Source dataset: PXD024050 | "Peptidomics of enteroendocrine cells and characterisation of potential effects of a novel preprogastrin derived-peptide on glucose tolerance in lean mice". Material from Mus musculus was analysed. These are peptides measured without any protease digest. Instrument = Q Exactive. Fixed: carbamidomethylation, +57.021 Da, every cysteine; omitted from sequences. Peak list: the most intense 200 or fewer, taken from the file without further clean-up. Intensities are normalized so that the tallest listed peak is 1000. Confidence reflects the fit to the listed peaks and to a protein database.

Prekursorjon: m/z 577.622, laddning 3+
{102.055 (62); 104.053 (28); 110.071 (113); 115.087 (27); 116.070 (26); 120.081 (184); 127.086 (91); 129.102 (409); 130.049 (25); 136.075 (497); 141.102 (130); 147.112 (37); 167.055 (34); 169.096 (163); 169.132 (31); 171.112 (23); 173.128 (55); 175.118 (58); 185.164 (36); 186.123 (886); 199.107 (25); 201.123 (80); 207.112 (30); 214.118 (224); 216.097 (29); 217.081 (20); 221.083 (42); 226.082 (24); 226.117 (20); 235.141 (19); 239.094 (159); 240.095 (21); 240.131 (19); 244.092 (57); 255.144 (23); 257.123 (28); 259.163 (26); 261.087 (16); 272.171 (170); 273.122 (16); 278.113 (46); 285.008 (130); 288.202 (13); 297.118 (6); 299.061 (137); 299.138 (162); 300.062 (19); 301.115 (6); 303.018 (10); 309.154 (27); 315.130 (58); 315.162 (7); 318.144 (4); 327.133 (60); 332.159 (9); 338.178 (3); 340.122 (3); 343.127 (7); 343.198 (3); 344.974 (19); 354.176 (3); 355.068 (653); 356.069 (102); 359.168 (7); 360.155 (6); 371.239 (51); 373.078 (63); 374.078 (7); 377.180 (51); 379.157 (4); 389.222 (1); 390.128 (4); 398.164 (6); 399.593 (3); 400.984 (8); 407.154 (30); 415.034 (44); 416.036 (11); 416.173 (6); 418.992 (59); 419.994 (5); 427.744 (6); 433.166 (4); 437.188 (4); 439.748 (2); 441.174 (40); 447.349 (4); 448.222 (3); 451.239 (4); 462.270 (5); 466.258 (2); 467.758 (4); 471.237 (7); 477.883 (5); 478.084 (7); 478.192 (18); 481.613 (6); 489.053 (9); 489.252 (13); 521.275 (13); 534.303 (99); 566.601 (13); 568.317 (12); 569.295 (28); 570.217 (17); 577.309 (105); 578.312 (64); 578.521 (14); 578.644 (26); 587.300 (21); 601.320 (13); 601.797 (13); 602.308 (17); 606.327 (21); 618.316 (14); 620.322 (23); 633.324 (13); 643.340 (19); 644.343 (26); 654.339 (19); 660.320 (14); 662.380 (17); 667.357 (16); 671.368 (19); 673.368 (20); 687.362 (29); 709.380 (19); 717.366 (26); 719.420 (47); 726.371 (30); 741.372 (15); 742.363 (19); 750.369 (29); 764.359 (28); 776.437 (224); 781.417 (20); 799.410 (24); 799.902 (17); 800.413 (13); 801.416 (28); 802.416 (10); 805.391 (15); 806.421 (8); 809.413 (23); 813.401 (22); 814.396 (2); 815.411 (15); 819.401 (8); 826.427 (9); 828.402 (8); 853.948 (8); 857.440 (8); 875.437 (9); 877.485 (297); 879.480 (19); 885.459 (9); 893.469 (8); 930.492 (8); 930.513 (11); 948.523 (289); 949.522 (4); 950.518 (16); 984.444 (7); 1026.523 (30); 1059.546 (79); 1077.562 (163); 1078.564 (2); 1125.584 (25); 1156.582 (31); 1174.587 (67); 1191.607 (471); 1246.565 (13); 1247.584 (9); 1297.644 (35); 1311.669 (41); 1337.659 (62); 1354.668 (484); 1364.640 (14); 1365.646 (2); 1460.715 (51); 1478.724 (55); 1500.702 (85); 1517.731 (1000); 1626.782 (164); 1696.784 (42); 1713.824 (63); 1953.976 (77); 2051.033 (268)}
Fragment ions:
y1 +R 175.118
y2 +P 272.171
y3 +V 371.239
y3^2 186.123
y4 +Y 534.303
y6 +GK 719.420
y7 +G 776.437
y8 +T 877.485
y9 +A 948.523
y10 +E 1077.562
y11 +N 1191.607
y12 +Y 1354.668
y13 +Y 1517.731
b2 +NV 214.118
b3 +Y 377.180
y2-17 255.144
y9-18 930.513
y10-18 1059.546
y11-17 1174.587
y11-18^2 587.300
y13-17 1500.702
y13-18^2 750.369
b3-18 359.168
b3-17 360.155
int. TGG 216.097
int. NE-18 226.082
int. NE 244.092
int. YN 278.113
int. NEA-18 297.118
int. YY-28 299.138
int. NEA 315.130
int. YY 327.133
int. YNE 407.154
int. NEAT 416.173
int. YYN 441.174
int. YNEA 478.192
int. YYNE 570.217
imm(E) 102.055
imm(Y) 136.075
y9 M+1 949.522
y10 M+1 1078.564
Potential peptides:
1. NVYYNEATGGKYVPR: 0.99
Mods: none | Formula: C78H115N21O24 | Theoretical neutral mass: 1729.8424 Da | Explained intensity: 53% | Backbone bonds with an ion: 12 of 14 | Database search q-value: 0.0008 | Protein match: Tubulin beta-4B chain (Tubb4b, P68372) | Protein's organism: Mus musculus | Precursor neutral mass: 1729.844 Da